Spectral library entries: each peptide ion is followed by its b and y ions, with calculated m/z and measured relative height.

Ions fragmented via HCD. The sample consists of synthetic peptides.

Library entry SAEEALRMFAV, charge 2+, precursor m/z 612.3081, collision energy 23
mz:118.086 ab:0.36 ion:y1
mz:159.076 ab:0.52 ion:b2
mz:189.123 ab:0.85 ion:y2
mz:288.119 ab:0.35 ion:b3
mz:336.192 ab:0.14 ion:y3
mz:379.196 ab:0.22 ion:b7²⁺
mz:404.231 ab:0.01 ion:y7²⁺
mz:417.162 ab:0.20 ion:b4
mz:444.716 ab:0.16 ion:b8²⁺
mz:467.232 ab:0.11 ion:y4
mz:468.752 ab:0.01 ion:y8²⁺
mz:488.199 ab:0.22 ion:b5
mz:518.250 ab:0.31 ion:b9²⁺
mz:533.273 ab:0.15 ion:y9²⁺
mz:553.769 ab:0.54 ion:b10²⁺
mz:568.792 ab:0.02 ion:y10²⁺
mz:601.283 ab:0.10 ion:b6
mz:623.333 ab:0.50 ion:y5
mz:736.417 ab:0.58 ion:y6
mz:757.384 ab:0.46 ion:b7
mz:807.455 ab:0.62 ion:y7
mz:888.424 ab:0.66 ion:b8
mz:936.497 ab:0.58 ion:y8
mz:1035.493 ab:1.00 ion:b9
mz:1065.540 ab:0.34 ion:y9
mz:1106.530 ab:0.52 ion:b10
mz:1136.577 ab:0.01 ion:y10

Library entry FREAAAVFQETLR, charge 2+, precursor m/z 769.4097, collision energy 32
mz:175.119 ab:0.86 ion:y1
mz:288.203 ab:0.05 ion:y2
mz:304.177 ab:0.42 ion:b2
mz:389.251 ab:0.64 ion:y3
mz:433.219 ab:0.20 ion:b3
mz:446.737 ab:0.04 ion:b8²⁺
mz:446.748 ab:0.04 ion:y7²⁺
mz:504.257 ab:0.10 ion:b4
mz:518.293 ab:0.14 ion:y4
mz:575.288 ab:0.21 ion:b10²⁺
mz:575.294 ab:0.21 ion:b5
mz:625.812 ab:0.09 ion:b11²⁺
mz:646.331 ab:0.38 ion:b6
mz:646.352 ab:0.38 ion:y5
mz:695.875 ab:0.15 ion:y12²⁺
mz:745.399 ab:0.81 ion:b7
mz:793.420 ab:0.70 ion:y6
mz:892.468 ab:0.79 ion:b8
mz:892.489 ab:0.79 ion:y7
mz:963.526 ab:0.62 ion:y8
mz:1020.526 ab:0.19 ion:b9
mz:1034.563 ab:0.53 ion:y9
mz:1105.600 ab:0.67 ion:y10
mz:1149.569 ab:0.56 ion:b10
mz:1234.643 ab:1.00 ion:y11
mz:1250.616 ab:0.28 ion:b11
mz:1363.700 ab:0.26 ion:b12

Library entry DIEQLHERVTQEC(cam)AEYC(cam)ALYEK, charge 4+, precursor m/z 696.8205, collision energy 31
mz:147.113 ab:0.48 ion:y1
mz:229.118 ab:0.16 ion:b2
mz:276.155 ab:0.12 ion:y2
mz:392.189 ab:0.06 ion:y6²⁺
mz:439.219 ab:0.35 ion:y3
mz:473.721 ab:0.08 ion:y7²⁺
mz:511.257 ab:0.05 ion:b8²⁺
mz:552.303 ab:0.27 ion:y4
mz:599.304 ab:0.06 ion:b5
mz:611.315 ab:0.08 ion:b10²⁺
mz:623.340 ab:1.00 ion:y5
mz:675.344 ab:0.29 ion:b11²⁺
mz:736.362 ab:0.06 ion:b6
mz:739.865 ab:0.48 ion:b12²⁺
mz:783.371 ab:0.56 ion:y6
mz:819.881 ab:0.37 ion:b13²⁺
mz:855.399 ab:0.31 ion:b14²⁺
mz:919.921 ab:0.51 ion:b15²⁺
mz:946.434 ab:0.59 ion:y7
mz:1120.575 ab:0.06 ion:b9

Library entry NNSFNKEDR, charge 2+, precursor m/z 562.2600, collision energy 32
mz:175.119 ab:0.69 ion:y1
mz:229.093 ab:0.78 ion:b2
mz:290.146 ab:0.64 ion:y2
mz:316.125 ab:0.24 ion:b3
mz:331.167 ab:0.06 ion:y5²⁺
mz:404.701 ab:0.13 ion:y6²⁺
mz:419.188 ab:0.51 ion:y3
mz:448.217 ab:0.56 ion:y7²⁺
mz:463.194 ab:0.03 ion:b4
mz:505.239 ab:0.62 ion:y8²⁺
mz:547.283 ab:0.30 ion:y4
mz:577.237 ab:0.02 ion:b5
mz:661.326 ab:0.67 ion:y5
mz:808.395 ab:0.69 ion:y6
mz:834.374 ab:0.07 ion:b7
mz:895.427 ab:1.00 ion:y7
mz:949.401 ab:0.09 ion:b8
mz:1009.470 ab:0.05 ion:y8

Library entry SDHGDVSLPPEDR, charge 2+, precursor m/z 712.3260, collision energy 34
mz:175.119 ab:0.48 ion:y1
mz:203.066 ab:0.02 ion:b2
mz:290.146 ab:0.29 ion:y2
mz:340.125 ab:0.29 ion:b3
mz:397.147 ab:0.11 ion:b4
mz:512.174 ab:0.37 ion:b5
mz:516.241 ab:0.16 ion:y4
mz:611.297 ab:0.15 ion:y11²⁺
mz:613.294 ab:1.00 ion:y5
mz:698.274 ab:0.10 ion:b7
mz:726.378 ab:0.17 ion:y6
mz:811.358 ab:0.07 ion:b8
mz:813.410 ab:0.59 ion:y7
mz:912.479 ab:0.40 ion:y8
mz:1027.505 ab:0.21 ion:y9
mz:1084.527 ab:0.68 ion:y10

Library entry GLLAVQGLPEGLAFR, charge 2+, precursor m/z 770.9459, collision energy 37
mz:171.113 ab:0.29 ion:b2
mz:175.119 ab:0.23 ion:y1
mz:284.197 ab:0.82 ion:b3
mz:322.187 ab:0.07 ion:y2
mz:355.234 ab:0.32 ion:b4
mz:393.224 ab:0.06 ion:y3
mz:395.216 ab:0.03 ion:y7²⁺
mz:454.302 ab:0.05 ion:b5
mz:563.330 ab:0.30 ion:y5
mz:692.373 ab:0.04 ion:y6
mz:789.425 ab:1.00 ion:y7
mz:902.509 ab:0.17 ion:y8
mz:959.531 ab:0.74 ion:y9
mz:1087.589 ab:0.56 ion:y10
mz:1186.658 ab:0.35 ion:y11
mz:1257.695 ab:0.18 ion:y12

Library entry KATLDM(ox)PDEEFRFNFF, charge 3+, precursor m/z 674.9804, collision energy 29
mz:166.086 ab:0.88 ion:y1
mz:200.139 ab:0.05 ion:b2
mz:265.153 ab:0.05 ion:b5²⁺
mz:301.187 ab:0.03 ion:b3
mz:313.155 ab:0.37 ion:y2
mz:338.670 ab:0.10 ion:b6²⁺
mz:414.271 ab:0.07 ion:b4
mz:444.710 ab:0.09 ion:b8²⁺
mz:509.232 ab:0.05 ion:b9²⁺
mz:529.298 ab:0.25 ion:b5
mz:573.753 ab:0.02 ion:b10²⁺
mz:676.333 ab:0.44 ion:b6
mz:725.338 ab:0.10 ion:b12²⁺
mz:730.367 ab:0.11 ion:y5
mz:773.386 ab:0.02 ion:b7
mz:798.872 ab:0.10 ion:b13²⁺
mz:855.893 ab:1.00 ion:b14²⁺
mz:877.436 ab:0.21 ion:y6
mz:888.413 ab:0.11 ion:b8
mz:929.427 ab:0.57 ion:b15²⁺
mz:1006.478 ab:0.11 ion:y7
mz:1017.456 ab:0.06 ion:b9
mz:1135.521 ab:0.11 ion:y8
mz:1146.498 ab:0.04 ion:b10
mz:1347.600 ab:0.03 ion:y10

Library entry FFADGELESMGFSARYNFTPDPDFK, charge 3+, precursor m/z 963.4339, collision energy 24
mz:147.113 ab:0.03 ion:y1
mz:294.181 ab:0.22 ion:y2
mz:295.144 ab:0.45 ion:b2
mz:366.181 ab:0.15 ion:b3
mz:481.208 ab:0.10 ion:b4
mz:506.261 ab:0.48 ion:y4
mz:667.272 ab:0.10 ion:b6
mz:718.341 ab:0.10 ion:y6
mz:779.370 ab:0.03 ion:y13²⁺
mz:780.356 ab:0.09 ion:b7
mz:881.415 ab:0.16 ion:y15²⁺
mz:909.399 ab:0.06 ion:b8
mz:946.935 ab:0.06 ion:y16²⁺
mz:966.457 ab:0.03 ion:y8
mz:990.451 ab:0.25 ion:y17²⁺
mz:1035.457 ab:0.03 ion:b18²⁺
mz:1054.973 ab:0.23 ion:y18²⁺
mz:1111.515 ab:0.17 ion:y19²⁺
mz:1192.020 ab:0.03 ion:b21²⁺
mz:1262.060 ab:0.08 ion:y22²⁺
mz:1297.579 ab:0.28 ion:y23²⁺
mz:1298.060 ab:1.00 ion:b23²⁺
mz:1371.594 ab:0.06 ion:b24²⁺

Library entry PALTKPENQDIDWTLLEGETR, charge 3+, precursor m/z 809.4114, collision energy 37
mz:169.097 ab:1.00 ion:b2
mz:175.119 ab:0.35 ion:y1
mz:276.167 ab:0.69 ion:y2
mz:282.181 ab:0.38 ion:b3
mz:383.229 ab:0.27 ion:b4
mz:405.209 ab:0.04 ion:y3
mz:462.231 ab:0.84 ion:y4
mz:511.324 ab:0.21 ion:b5
mz:547.777 ab:0.34 ion:b10²⁺
mz:591.273 ab:0.69 ion:y5
mz:604.320 ab:0.03 ion:b11²⁺
mz:661.833 ab:0.12 ion:b12²⁺
mz:704.357 ab:1.00 ion:y6
mz:737.419 ab:0.05 ion:b7
mz:817.441 ab:0.83 ion:y7
mz:851.462 ab:0.08 ion:b8
mz:918.481 ab:0.84 ion:b16²⁺
mz:918.489 ab:0.84 ion:y8
mz:979.521 ab:0.06 ion:b9
mz:1094.548 ab:0.17 ion:b10
mz:1104.568 ab:0.46 ion:y9
mz:1207.632 ab:0.04 ion:b11
mz:1219.595 ab:0.52 ion:y10
mz:1322.659 ab:0.15 ion:b12
mz:1332.679 ab:0.09 ion:y11
mz:1447.706 ab:0.07 ion:y12

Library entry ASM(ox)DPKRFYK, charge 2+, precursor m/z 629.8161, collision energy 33
mz:147.113 ab:0.17 ion:y1
mz:159.076 ab:0.15 ion:b2
mz:310.176 ab:0.11 ion:y2
mz:419.750 ab:0.54 ion:y6²⁺
mz:421.139 ab:0.17 ion:b4
mz:457.245 ab:0.06 ion:y3
mz:550.781 ab:0.14 ion:y8²⁺
mz:556.763 ab:0.07 ion:b9²⁺
mz:594.298 ab:0.18 ion:y9²⁺
mz:613.346 ab:0.08 ion:y4
mz:741.441 ab:0.06 ion:y5
mz:838.493 ab:1.00 ion:y6
mz:953.520 ab:0.16 ion:y7
mz:1112.519 ab:0.08 ion:b9

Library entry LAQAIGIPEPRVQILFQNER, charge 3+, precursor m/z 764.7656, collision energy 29
mz:175.119 ab:0.02 ion:y1
mz:185.128 ab:0.05 ion:b2
mz:313.187 ab:0.19 ion:b3
mz:384.224 ab:0.23 ion:b4
mz:497.308 ab:0.05 ion:b5
mz:554.330 ab:0.05 ion:b6
mz:667.414 ab:0.02 ion:b7
mz:693.331 ab:0.01 ion:y5
mz:700.394 ab:0.27 ion:y11²⁺
mz:764.915 ab:0.02 ion:y12²⁺
mz:806.416 ab:0.01 ion:y6
mz:813.442 ab:0.81 ion:y13²⁺
mz:869.984 ab:0.13 ion:y14²⁺
mz:898.494 ab:1.00 ion:y15²⁺
mz:919.500 ab:0.01 ion:y7
mz:955.036 ab:0.34 ion:y16²⁺
mz:990.555 ab:0.31 ion:y17²⁺
mz:990.562 ab:0.31 ion:b10
mz:1047.558 ab:0.01 ion:y8
mz:1054.584 ab:0.05 ion:y18²⁺
mz:1090.103 ab:0.02 ion:y19²⁺
mz:1146.627 ab:0.01 ion:y9

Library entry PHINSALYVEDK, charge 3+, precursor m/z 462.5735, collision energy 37
mz:147.113 ab:0.34 ion:y1
mz:231.627 ab:0.07 ion:b4²⁺
mz:235.119 ab:1.00 ion:b2
mz:245.629 ab:0.01 ion:y4²⁺
mz:262.140 ab:0.80 ion:y2
mz:275.143 ab:0.09 ion:b5²⁺
mz:310.661 ab:0.01 ion:b6²⁺
mz:327.161 ab:0.02 ion:y5²⁺
mz:348.203 ab:0.21 ion:b3
mz:391.182 ab:0.43 ion:y3
mz:462.246 ab:0.21 ion:b4
mz:490.251 ab:0.58 ion:y4
mz:549.278 ab:0.37 ion:b5
mz:576.301 ab:0.01 ion:y10²⁺
mz:620.304 ab:0.30 ion:b11²⁺
mz:620.315 ab:0.30 ion:b6
mz:653.314 ab:0.50 ion:y5
mz:733.399 ab:0.08 ion:b7
mz:766.398 ab:0.15 ion:y6
mz:837.435 ab:0.01 ion:y7
mz:896.462 ab:0.01 ion:b8

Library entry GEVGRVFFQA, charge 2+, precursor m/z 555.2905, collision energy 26
mz:187.071 ab:0.47 ion:b2
mz:218.114 ab:0.27 ion:y2
mz:286.140 ab:0.07 ion:b3
mz:299.669 ab:0.01 ion:b6²⁺
mz:343.161 ab:0.01 ion:b4
mz:365.182 ab:0.13 ion:y3
mz:373.203 ab:0.09 ion:b7²⁺
mz:446.737 ab:0.23 ion:b8²⁺
mz:462.259 ab:0.07 ion:y8²⁺
mz:499.262 ab:0.15 ion:b5
mz:510.767 ab:0.17 ion:b9²⁺
mz:512.250 ab:0.02 ion:y4
mz:598.331 ab:0.23 ion:b6
mz:611.319 ab:0.01 ion:y5
mz:745.399 ab:0.84 ion:b7
mz:767.420 ab:0.02 ion:y6
mz:824.441 ab:0.38 ion:y7
mz:892.468 ab:1.00 ion:b8
mz:923.510 ab:0.32 ion:y8
mz:1020.526 ab:0.06 ion:b9

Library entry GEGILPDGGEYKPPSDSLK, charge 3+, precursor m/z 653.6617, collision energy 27
mz:147.113 ab:0.02 ion:y1
mz:187.071 ab:0.12 ion:b2
mz:244.093 ab:0.13 ion:b3
mz:260.197 ab:0.01 ion:y2
mz:347.229 ab:0.02 ion:y3
mz:357.177 ab:0.13 ion:b4
mz:372.200 ab:0.01 ion:y7²⁺
mz:470.261 ab:0.05 ion:b5
mz:517.779 ab:0.01 ion:y9²⁺
mz:639.322 ab:0.07 ion:y12²⁺
mz:646.341 ab:0.01 ion:y6
mz:696.836 ab:0.03 ion:y13²⁺
mz:705.849 ab:0.01 ion:b14²⁺
mz:743.393 ab:0.13 ion:y7
mz:745.362 ab:1.00 ion:y14²⁺
mz:801.904 ab:0.70 ion:y15²⁺
mz:858.446 ab:0.03 ion:y16²⁺
mz:871.488 ab:0.02 ion:y8
mz:886.957 ab:0.23 ion:y17²⁺
mz:1034.552 ab:0.02 ion:y9
mz:1277.637 ab:0.01 ion:y12
mz:1392.664 ab:0.01 ion:y13
mz:1489.717 ab:0.02 ion:y14